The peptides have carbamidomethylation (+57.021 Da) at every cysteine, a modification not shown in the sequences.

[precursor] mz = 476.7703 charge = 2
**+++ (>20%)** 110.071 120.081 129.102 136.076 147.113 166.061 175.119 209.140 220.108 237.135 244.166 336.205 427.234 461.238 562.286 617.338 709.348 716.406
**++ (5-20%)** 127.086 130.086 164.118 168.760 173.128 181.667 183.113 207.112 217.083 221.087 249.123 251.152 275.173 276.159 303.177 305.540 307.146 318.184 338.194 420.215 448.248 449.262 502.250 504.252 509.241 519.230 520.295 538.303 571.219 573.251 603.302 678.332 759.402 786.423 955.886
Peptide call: VHVLNASGR
Confidence: confident
PTMs: none | Chemical formula: C40H69N15O12 | Calculated monoisotopic mass: 951.5250 Da | Precursor error: +1.1 ppm | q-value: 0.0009 | Stretches of unproven order: N5-G8
Assigned peaks: 110.071 [imm. H], 175.119 [y1], 209.140 [a2], 237.135 [b2], 336.205 [b3], 427.234 [y8^2], 504.252 [y5], 617.338 [y6], 716.406 [y7]

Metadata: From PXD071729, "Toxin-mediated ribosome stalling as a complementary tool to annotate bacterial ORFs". This one is from Mycobacterium tuberculosis H37Rv. Proteolysis: trypsin. Source instrument: Orbitrap Eclipse.